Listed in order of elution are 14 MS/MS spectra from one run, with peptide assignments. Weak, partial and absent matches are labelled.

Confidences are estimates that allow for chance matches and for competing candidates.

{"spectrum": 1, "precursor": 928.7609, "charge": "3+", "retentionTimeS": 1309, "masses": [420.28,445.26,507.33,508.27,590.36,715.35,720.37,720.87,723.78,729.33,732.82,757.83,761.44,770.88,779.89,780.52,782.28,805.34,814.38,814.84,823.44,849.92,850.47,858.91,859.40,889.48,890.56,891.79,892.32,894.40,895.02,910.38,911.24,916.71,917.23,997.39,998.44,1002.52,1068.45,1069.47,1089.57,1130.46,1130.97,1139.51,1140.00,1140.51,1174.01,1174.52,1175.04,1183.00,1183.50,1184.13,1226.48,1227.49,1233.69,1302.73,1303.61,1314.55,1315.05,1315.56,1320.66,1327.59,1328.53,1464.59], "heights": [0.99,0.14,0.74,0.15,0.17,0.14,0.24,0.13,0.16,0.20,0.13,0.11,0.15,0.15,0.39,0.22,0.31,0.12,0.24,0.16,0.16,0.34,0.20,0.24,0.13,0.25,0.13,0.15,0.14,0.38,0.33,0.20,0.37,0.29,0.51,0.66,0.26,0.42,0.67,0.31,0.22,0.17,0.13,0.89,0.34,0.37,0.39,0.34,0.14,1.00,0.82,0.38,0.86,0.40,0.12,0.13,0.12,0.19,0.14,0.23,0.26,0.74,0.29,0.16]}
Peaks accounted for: {"420.28": "y4+ or b1+", "507.33": "y5+", "508.27": "y5+ iso1", "590.36": "b3+", "720.37": "b12-H2O++", "723.78": "y14-H2O++", "729.33": "b12++", "732.82": "y14++", "761.44": "b5+", "770.88": "b13-H2O++", "779.89": "b13++", "782.28": "y7+", "805.34": "y16++", "814.38": "b14-H2O++", "823.44": "b14++", "849.92": "b15-H2O++", "858.91": "b15++", "889.48": "b6+", "890.56": "b6+ iso1", "891.79": "y18++", "894.40": "b16++", "910.38": "y8+", "997.39": "y9+", "998.44": "y9+ iso1", "1068.45": "y10+", "1089.57": "b8+", "1139.51": "y11+", "1140.00": "b20++", "1174.01": "b21-H2O++ or y24-H2O++", "1183.00": "y24++ or b21++", "1226.48": "y12+", "1227.49": "y12+ iso1", "1233.69": "b10+", "1302.73": "b11-H2O+", "1303.61": "b11-H2O+ iso1", "1320.66": "b11+", "1327.59": "y13+", "1328.53": "y13+ iso1", "1464.59": "y14+"}
Candidates, best first:
#1 [TMTpro]-N[Deamidated]GLGNQLSSGSHTSAASQC[Carbamidomethyl]DSASSR (prob. 0.80)

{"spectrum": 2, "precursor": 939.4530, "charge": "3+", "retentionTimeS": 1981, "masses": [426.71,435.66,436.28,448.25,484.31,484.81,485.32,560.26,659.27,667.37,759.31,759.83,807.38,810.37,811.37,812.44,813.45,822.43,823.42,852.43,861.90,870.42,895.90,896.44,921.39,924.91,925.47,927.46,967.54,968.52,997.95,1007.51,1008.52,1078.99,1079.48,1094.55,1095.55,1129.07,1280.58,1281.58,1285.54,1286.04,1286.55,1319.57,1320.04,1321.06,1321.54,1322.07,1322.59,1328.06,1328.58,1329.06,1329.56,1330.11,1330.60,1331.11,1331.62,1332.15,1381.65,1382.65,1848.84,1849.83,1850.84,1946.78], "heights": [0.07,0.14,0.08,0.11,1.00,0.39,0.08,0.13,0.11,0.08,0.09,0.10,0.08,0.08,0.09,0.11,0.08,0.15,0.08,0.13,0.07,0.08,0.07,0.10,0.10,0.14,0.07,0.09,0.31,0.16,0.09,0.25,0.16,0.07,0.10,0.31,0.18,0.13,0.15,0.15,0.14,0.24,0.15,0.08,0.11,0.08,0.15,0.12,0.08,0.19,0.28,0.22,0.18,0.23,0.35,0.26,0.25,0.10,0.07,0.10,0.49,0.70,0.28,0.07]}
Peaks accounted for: {"426.71": "b4++", "484.31": "b5++", "560.26": "y6+", "659.27": "y7+", "667.37": "b9++", "759.31": "b11-H2O++", "822.43": "y8+", "823.42": "y8+ iso1", "852.43": "b4+ or b12-H2O++", "861.90": "b12++", "895.90": "b13-H2O++", "967.54": "b5+", "968.52": "b5+ iso1", "997.95": "b15++", "1007.51": "y10+", "1008.52": "y10+ iso1", "1079.48": "b16++", "1094.55": "y11+", "1095.55": "y11+ iso1", "1280.58": "y12+", "1286.04": "b21++", "1321.54": "b22++", "1381.65": "y13+", "1848.84": "y18+", "1946.78": "y19-NH3+"}
Candidates, best first:
#1 [TMTpro]-NNYRN[Deamidated]AHSATTWSGQYVGGAEAR picked at isotope +1 (prob. 0.90)

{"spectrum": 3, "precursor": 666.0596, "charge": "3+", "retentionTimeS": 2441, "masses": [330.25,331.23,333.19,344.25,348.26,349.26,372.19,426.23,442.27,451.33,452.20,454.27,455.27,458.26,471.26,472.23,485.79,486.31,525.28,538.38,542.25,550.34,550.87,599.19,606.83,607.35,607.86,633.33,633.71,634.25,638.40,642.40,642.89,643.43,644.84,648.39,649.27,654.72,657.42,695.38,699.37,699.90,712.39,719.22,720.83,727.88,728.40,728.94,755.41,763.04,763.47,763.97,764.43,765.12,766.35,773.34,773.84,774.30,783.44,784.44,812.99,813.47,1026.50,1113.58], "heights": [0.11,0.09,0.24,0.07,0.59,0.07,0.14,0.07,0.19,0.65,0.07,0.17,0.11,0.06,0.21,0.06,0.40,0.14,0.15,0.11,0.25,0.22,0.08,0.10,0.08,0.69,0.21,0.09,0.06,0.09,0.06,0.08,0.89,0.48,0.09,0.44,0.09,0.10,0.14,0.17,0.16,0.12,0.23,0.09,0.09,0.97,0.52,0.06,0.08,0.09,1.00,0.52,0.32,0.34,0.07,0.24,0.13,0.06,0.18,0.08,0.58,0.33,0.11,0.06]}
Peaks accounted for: {"344.25": "a4+", "372.19": "b4+", "442.27": "y2++", "451.33": "y1+", "452.20": "y1+ iso1", "454.27": "b5-NH3+", "471.26": "b5+", "472.23": "b5+ iso1", "485.79": "y8+++ or y3++", "525.28": "b6-NH3+", "542.25": "b6+", "550.34": "y4++", "599.19": "b7+", "607.35": "y5++", "642.89": "y6++", "695.38": "b8-NH3+", "699.37": "y7++", "712.39": "b8+", "727.88": "y8++", "763.47": "y9++", "773.34": "b13++", "783.44": "b9+", "784.44": "b9+ iso1", "812.99": "y10++", "1026.50": "b11+", "1113.58": "b12+"}
Candidates, best first:
#1 SGNIVAGIANESK[TMTpro]K[TMTpro] (prob. 0.99)

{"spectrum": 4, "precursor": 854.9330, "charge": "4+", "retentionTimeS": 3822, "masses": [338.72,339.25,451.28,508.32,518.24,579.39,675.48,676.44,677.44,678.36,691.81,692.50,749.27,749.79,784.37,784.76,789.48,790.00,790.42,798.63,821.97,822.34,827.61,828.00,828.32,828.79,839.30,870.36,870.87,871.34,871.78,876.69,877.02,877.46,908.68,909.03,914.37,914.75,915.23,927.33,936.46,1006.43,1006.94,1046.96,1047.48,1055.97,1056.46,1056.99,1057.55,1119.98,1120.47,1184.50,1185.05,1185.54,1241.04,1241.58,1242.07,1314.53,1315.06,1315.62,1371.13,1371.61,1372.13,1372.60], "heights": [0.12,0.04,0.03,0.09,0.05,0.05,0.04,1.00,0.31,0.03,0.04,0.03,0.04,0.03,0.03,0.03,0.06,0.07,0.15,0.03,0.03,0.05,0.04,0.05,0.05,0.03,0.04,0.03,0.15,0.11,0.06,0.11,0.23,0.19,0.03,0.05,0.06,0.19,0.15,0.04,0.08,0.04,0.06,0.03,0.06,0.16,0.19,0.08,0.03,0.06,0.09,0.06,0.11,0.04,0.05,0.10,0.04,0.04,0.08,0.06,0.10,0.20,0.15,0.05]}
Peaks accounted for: {"338.72": "y4++", "451.28": "y1+", "508.32": "y2+", "579.39": "y3+", "676.44": "y4+", "677.44": "y4+ iso1", "789.48": "y5+", "798.63": "b6+", "870.87": "b15++", "936.46": "y6+", "1006.43": "b18++", "1056.46": "b19++", "1120.47": "b20++", "1184.50": "b21++", "1241.58": "b22++", "1314.53": "b23++", "1371.61": "b24++"}
Candidates, best first:
#1 [TMTpro]-GGPPGQFHDNAN[Deamidated]GGQNGTVQEIM[Oxidation]IPAGK[TMTpro] (prob. 0.75)
#2 [TMTpro]-GGPPGQFHDN[Deamidated]ANGGQNGTVQEIM[Oxidation]IPAGK[TMTpro] (prob. 0.10)
#3 [TMTpro]-GGPPGQFHDNANGGQN[Deamidated]GTVQEIM[Oxidation]IPAGK[TMTpro] (prob. 0.05)

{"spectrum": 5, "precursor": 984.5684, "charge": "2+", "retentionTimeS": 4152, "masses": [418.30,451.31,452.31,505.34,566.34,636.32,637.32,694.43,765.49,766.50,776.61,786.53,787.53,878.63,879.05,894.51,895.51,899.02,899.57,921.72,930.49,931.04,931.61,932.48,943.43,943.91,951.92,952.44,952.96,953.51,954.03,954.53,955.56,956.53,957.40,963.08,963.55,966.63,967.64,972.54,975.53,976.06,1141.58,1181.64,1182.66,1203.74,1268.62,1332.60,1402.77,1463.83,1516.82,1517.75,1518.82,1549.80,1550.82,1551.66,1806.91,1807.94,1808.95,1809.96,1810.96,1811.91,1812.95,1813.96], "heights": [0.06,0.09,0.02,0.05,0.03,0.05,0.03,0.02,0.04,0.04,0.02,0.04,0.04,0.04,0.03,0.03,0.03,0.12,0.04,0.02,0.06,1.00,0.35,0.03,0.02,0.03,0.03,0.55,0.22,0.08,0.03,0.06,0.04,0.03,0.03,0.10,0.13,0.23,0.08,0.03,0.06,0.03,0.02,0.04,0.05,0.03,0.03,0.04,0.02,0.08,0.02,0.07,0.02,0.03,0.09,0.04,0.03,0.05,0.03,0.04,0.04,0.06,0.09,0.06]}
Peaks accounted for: {"418.30": "b1+", "451.31": "y1+", "452.31": "y1+ iso1", "505.34": "b2+", "566.34": "y2+", "694.43": "y3+", "765.49": "y4+", "786.53": "b5+", "894.51": "y5+", "972.54": "b7+", "1181.64": "y8+", "1516.82": "b12+", "1549.80": "y12+"}
Candidates, best first:
#1 [TMTpro]-ISPALSVTEAQDK[TMTpro] picked at isotope +1 (prob. 0.90)

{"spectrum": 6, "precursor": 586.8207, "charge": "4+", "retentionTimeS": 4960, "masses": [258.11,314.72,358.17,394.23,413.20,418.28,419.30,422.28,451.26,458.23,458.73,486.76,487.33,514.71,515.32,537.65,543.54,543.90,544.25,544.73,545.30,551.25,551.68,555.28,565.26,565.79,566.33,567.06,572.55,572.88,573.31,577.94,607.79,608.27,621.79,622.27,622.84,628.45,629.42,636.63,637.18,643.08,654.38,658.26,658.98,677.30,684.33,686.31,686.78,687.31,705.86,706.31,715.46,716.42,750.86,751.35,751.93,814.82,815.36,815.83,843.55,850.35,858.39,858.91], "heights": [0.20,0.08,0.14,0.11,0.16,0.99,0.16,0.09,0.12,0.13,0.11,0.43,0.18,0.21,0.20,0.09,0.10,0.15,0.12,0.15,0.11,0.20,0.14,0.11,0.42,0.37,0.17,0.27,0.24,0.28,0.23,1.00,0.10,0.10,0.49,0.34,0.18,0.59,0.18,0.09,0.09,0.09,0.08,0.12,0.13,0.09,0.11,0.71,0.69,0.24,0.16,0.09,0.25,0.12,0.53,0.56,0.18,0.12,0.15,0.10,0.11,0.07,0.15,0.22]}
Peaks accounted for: {"314.72": "b3++", "418.28": "b1+", "419.30": "b1+ iso1", "458.23": "y8++ or y12+++", "487.33": "a2+", "514.71": "y9++", "515.32": "b2+", "565.26": "y10++", "621.79": "y11++", "628.45": "b3+", "629.42": "b3+ iso1", "686.31": "y12++", "715.46": "b4+", "716.42": "b4+ iso1", "751.35": "y13++", "814.82": "y14++", "843.55": "b5+", "850.35": "y15-NH3++", "858.39": "y15++"}
Candidates, best first:
#1 [TMTpro]-IPLSQEEITLQGHAFEAR picked at isotope +1 (prob. 0.99)

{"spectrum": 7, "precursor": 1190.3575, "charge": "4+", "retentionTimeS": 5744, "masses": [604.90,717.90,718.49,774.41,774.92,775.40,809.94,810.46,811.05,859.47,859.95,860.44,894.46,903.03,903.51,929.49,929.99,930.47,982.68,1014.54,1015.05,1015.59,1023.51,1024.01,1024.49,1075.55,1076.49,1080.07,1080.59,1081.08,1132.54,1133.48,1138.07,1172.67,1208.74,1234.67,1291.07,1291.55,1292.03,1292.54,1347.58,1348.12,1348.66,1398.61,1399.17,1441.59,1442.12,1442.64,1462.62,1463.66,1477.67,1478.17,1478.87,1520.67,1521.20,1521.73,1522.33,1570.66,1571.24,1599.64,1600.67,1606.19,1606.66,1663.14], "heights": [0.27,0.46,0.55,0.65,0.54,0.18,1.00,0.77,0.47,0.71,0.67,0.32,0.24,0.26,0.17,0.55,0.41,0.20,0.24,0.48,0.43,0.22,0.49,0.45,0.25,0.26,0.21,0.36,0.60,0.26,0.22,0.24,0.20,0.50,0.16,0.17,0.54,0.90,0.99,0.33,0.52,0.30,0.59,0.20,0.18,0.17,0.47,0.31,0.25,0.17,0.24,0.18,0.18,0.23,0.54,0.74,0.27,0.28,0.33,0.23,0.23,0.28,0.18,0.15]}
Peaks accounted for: {"604.90": "b5++", "717.90": "b7++", "774.41": "b8++", "809.94": "b9++", "859.47": "b10++", "903.03": "b11++", "1014.54": "y28+++", "1075.55": "y9+", "1076.49": "y9+ iso1", "1132.54": "y10+", "1138.07": "b16++ or b26+++", "1208.74": "b5+", "1291.55": "y23++", "1347.58": "y12+", "1348.12": "y24++", "1398.61": "y25++", "1442.12": "y26++", "1462.62": "y13+", "1463.66": "y13+ iso1", "1477.67": "y27++ or b22-H2O++", "1521.20": "y28++", "1599.64": "y14+", "1600.67": "y14+ iso1", "1606.19": "y30++"}
Candidates, best first:
#1 [TMTpro]-VK[TMTpro]EENPEIAVSASTIPEQIQSLSVHDSQGPPNANEDYR picked at isotope +1 (prob. 0.75)
#2 [TMTpro]-VK[TMTpro]EENPEIAVSASTIPEQIQSLSVHDSQGPPNAN[Deamidated]EDYR (prob. 0.05)
#3 [TMTpro]-VK[TMTpro]EENPEIAVSASTIPEQIQSLSVHDSQGPPN[Deamidated]ANEDYR (prob. 0.05)

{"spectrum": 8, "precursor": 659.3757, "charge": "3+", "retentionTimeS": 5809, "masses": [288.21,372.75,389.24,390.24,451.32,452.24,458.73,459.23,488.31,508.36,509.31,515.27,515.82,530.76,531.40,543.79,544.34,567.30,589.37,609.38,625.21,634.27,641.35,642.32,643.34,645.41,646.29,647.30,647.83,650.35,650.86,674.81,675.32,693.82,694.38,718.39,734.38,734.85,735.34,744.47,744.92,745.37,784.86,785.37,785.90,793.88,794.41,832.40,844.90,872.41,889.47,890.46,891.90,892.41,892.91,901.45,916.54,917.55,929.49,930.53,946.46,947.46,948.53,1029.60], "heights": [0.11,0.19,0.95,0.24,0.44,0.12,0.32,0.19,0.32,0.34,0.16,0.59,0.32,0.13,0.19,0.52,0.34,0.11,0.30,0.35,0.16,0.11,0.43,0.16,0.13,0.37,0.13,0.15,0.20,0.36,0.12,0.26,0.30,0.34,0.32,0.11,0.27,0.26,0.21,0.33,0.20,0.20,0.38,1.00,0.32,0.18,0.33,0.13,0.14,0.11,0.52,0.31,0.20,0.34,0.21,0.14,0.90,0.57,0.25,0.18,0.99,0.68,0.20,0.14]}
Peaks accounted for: {"288.21": "y2+", "389.24": "y3+", "390.24": "y3+ iso1", "488.31": "y4+", "530.76": "y10++", "531.40": "b2+", "543.79": "b8++", "589.37": "y5+", "645.41": "b3+", "646.29": "b3+ iso1", "693.82": "b11++", "718.39": "y6+", "744.47": "b4+ or b12++", "794.41": "b13++", "832.40": "y7+", "872.41": "y8-NH3+", "889.47": "y8+", "890.46": "y8+ iso1", "901.45": "b15++", "916.54": "b6+", "917.55": "b6+ iso1", "929.49": "y9-NH3+", "930.53": "y9-NH3+ iso1", "946.46": "y9+", "947.46": "y9+ iso1", "1029.60": "b7+"}
Candidates, best first:
#1 [TMTpro]-ILNVGDIGGNETVTLR picked at isotope +1 (prob. 0.98)

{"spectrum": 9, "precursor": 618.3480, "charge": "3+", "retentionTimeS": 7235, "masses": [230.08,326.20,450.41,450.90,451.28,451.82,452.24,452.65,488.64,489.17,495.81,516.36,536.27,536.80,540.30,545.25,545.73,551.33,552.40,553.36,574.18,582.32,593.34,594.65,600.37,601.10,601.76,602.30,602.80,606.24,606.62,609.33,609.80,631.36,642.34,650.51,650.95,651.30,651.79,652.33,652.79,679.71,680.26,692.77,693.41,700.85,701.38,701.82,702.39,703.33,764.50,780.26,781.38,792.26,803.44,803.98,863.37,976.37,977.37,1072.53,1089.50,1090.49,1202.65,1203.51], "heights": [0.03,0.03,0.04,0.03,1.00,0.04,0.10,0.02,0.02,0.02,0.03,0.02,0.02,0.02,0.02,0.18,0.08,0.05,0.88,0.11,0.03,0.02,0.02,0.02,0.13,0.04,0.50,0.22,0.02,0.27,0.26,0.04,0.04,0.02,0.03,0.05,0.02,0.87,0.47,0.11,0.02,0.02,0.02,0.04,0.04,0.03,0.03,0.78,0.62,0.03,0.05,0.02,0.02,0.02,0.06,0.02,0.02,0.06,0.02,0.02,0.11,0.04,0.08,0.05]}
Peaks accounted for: {"230.08": "b2+", "451.28": "y1+", "495.81": "y6++", "545.25": "b10++", "552.40": "y2+", "553.36": "y2+ iso1", "574.18": "b5+", "601.76": "b11++", "642.34": "b12-H2O++", "651.79": "b12++", "701.82": "b13++", "764.50": "y4+", "792.26": "b7+", "863.37": "b8+", "976.37": "b9+", "977.37": "b9+ iso1", "1089.50": "b10+", "1090.49": "b10+ iso1", "1202.65": "b11+", "1203.51": "b11+ iso1"}
Candidates, best first:
#1 NDSEQFAALLLVTK[TMTpro] (prob. 0.99)

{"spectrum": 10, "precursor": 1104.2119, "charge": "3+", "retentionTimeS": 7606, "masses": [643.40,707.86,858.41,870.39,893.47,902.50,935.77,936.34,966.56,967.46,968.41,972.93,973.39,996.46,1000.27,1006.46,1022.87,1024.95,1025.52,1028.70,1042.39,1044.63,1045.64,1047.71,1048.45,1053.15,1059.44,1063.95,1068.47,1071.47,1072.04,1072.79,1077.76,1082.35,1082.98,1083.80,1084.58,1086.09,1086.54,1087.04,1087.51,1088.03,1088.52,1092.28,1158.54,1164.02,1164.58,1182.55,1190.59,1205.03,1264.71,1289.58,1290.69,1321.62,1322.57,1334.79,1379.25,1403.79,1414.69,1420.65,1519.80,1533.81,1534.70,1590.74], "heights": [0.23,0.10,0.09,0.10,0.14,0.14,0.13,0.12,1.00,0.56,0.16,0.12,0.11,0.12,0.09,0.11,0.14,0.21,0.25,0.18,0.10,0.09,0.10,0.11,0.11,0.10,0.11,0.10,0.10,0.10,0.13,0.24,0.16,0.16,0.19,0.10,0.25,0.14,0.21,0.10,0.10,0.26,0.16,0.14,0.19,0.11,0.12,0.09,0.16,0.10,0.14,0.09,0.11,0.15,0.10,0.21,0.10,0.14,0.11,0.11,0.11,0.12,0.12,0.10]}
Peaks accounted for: {"643.40": "y5+", "893.47": "b5+", "966.56": "y8+", "967.46": "y8+ iso1", "1006.46": "b6+", "1086.54": "y9-NH3+", "1088.03": "y19++", "1190.59": "y10+", "1289.58": "y11+", "1321.62": "b9+", "1322.57": "b9+ iso1", "1420.65": "b10+", "1533.81": "b11+", "1534.70": "b11+ iso1", "1590.74": "y14+"}
Candidates, best first:
#1 [TMTpro]-ATQC[Carbamidomethyl]QLEADVLWSDVVSHPPEGPWQR picked at isotope +1 (prob. 0.90)

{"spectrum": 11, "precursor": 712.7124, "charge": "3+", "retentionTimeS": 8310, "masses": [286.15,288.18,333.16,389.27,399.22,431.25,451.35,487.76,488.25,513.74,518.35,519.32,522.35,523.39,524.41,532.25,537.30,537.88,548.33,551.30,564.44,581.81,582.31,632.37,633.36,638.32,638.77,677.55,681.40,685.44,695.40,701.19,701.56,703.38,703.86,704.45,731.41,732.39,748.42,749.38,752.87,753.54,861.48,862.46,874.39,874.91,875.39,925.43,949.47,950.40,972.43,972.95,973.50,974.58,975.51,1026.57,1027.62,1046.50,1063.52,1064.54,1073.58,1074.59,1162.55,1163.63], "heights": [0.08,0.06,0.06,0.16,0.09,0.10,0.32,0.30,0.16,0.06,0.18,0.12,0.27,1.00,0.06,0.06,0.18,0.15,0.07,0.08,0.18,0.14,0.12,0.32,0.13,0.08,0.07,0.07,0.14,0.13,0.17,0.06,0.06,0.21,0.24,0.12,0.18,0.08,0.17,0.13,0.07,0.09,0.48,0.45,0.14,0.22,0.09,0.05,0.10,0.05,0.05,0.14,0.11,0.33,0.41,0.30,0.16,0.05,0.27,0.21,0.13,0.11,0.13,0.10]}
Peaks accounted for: {"288.18": "y2+", "389.27": "y3+", "518.35": "y4+ or b2+", "523.39": "y8-H2O++", "532.25": "y8++", "537.30": "b7++", "581.81": "y9++", "632.37": "y5+", "638.32": "y10++", "703.86": "b9++", "731.41": "y6+", "732.39": "y6+ iso1", "748.42": "b4+", "861.48": "b5+", "874.39": "b12++", "949.47": "y7+", "950.40": "y7+ iso1", "972.43": "b14-H2O++", "974.58": "b6+", "1046.50": "y8-NH3+", "1063.52": "y8+", "1064.54": "y8+ iso1", "1073.58": "b7+", "1074.59": "b7+ iso1", "1162.55": "y9+", "1163.63": "y9+ iso1"}
Candidates, best first:
#1 [TMTpro]-VNDDIIVNW[Dioxidation]VNETLR (prob. 0.90)

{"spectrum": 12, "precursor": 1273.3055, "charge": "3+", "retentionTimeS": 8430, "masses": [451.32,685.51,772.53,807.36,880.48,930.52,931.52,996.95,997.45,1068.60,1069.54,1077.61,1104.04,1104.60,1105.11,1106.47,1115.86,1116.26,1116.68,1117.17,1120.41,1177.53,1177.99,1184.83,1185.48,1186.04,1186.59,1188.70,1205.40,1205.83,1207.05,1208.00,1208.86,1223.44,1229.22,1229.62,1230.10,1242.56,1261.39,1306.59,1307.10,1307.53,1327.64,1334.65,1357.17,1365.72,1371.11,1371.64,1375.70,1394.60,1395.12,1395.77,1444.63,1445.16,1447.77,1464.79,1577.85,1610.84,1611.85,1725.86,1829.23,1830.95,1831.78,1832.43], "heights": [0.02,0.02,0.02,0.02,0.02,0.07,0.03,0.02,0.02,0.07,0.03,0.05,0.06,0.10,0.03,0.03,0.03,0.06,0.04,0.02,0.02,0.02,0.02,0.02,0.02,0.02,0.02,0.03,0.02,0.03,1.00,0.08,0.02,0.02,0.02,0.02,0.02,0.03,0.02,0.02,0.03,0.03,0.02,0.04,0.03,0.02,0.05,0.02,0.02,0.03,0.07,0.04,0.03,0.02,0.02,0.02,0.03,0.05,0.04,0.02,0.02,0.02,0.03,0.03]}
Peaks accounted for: {"451.32": "y1+", "772.53": "y4+", "930.52": "y6+", "931.52": "y6+ iso1", "1068.60": "b6+", "1069.54": "b6+ iso1", "1077.61": "y7+", "1104.04": "b18++", "1186.04": "b19++", "1188.70": "y8-NH3+", "1334.65": "y9+", "1464.79": "b10+", "1577.85": "b11+", "1610.84": "y11+", "1611.85": "y11+ iso1", "1725.86": "y12+"}
Candidates, best first:
#1 [TMTpro]-EESFRDPAEVLGTGAEVDYLEQFGTSSFK[TMTpro] picked at isotope +1 (prob. 0.99)

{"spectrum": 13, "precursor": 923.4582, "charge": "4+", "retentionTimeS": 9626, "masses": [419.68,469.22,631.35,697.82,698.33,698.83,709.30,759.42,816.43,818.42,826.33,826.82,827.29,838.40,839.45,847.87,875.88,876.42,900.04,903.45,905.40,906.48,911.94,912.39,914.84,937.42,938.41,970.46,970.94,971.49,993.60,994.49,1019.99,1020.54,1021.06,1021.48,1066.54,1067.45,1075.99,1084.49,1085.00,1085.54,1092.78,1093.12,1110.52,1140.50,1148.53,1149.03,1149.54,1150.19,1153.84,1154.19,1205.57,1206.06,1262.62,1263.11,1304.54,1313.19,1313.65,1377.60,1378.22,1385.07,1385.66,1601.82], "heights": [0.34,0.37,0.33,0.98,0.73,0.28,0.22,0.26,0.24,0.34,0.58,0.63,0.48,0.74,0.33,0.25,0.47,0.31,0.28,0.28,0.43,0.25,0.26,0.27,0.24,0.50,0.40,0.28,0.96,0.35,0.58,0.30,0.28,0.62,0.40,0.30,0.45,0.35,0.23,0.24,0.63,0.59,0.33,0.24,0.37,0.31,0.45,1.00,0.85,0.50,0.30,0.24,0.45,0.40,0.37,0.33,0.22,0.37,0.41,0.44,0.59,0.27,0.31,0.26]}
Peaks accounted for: {"631.35": "y6+", "709.30": "b3+", "759.42": "y7+", "838.40": "b4+", "839.45": "b4+ iso1", "847.87": "y15++", "911.94": "y16-H2O++", "937.42": "b5+", "970.94": "y17++", "993.60": "y9+", "994.49": "y9+ iso1", "1019.99": "y18++", "1066.54": "b6+", "1067.45": "b6+ iso1", "1075.99": "y19-H2O++ or y19-NH3++", "1085.00": "y19++", "1149.03": "y20++", "1205.57": "y21++", "1262.62": "y22++", "1263.11": "b18++", "1377.60": "y24++ or b9-NH3+", "1385.07": "b21++"}
Candidates, best first:
#1 [TMTpro]-EM[Oxidation]QEVETNLQEVVFDYLHATAYQNTALGR picked at isotope +1 (prob. 0.95)

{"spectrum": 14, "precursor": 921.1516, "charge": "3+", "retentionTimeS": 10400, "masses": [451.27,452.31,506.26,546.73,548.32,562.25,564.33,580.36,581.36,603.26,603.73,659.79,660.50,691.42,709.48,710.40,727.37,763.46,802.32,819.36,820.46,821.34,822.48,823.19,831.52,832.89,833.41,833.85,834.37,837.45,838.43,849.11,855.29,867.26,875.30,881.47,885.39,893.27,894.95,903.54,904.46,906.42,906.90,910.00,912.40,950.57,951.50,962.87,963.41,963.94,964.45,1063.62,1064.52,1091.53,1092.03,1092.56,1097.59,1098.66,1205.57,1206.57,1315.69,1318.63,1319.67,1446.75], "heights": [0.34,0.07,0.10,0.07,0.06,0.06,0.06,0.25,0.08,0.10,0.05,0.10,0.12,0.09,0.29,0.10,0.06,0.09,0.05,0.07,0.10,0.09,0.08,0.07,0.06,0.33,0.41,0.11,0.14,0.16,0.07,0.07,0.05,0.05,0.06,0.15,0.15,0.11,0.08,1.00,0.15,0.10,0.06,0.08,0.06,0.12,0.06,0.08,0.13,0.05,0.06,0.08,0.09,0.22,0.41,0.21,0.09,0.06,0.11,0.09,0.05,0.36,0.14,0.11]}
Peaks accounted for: {"451.27": "y1+", "452.31": "y1+ iso1", "562.25": "y2-H2O+", "580.36": "y2+", "581.36": "y2+ iso1", "603.26": "b8++", "659.79": "b9++", "691.42": "y3-H2O+", "709.48": "y3+", "710.40": "y3+ iso1", "763.46": "b4+", "819.36": "y4-H2O+", "820.46": "y4-NH3+", "833.41": "b11++", "837.45": "y4+", "838.43": "y4+ iso1", "906.42": "b12++", "950.57": "y5+", "951.50": "y5+ iso1", "963.41": "b6+", "1064.52": "a7+", "1092.03": "b15++", "1097.59": "y6+", "1098.66": "y6+ iso1", "1205.57": "b8+", "1206.57": "b8+ iso1", "1315.69": "y7+", "1318.63": "b9+", "1319.67": "b9+ iso1", "1446.75": "b10+"}
Candidates, best first:
#1 [TMTpro]-DTELAEELLQW[Dioxidation]FLQEEK[TMTpro] (prob. 0.90)

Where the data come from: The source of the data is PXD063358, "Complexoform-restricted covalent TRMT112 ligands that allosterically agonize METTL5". organism=Homo sapiens. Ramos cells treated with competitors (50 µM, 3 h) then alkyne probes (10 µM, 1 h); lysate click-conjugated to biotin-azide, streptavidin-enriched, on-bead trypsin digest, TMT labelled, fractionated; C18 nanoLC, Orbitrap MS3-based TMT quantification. The peptides come from proteins digested with trypsin. Fragmentation type: CID. MS2 resolution: low (0.5 m/z tolerance).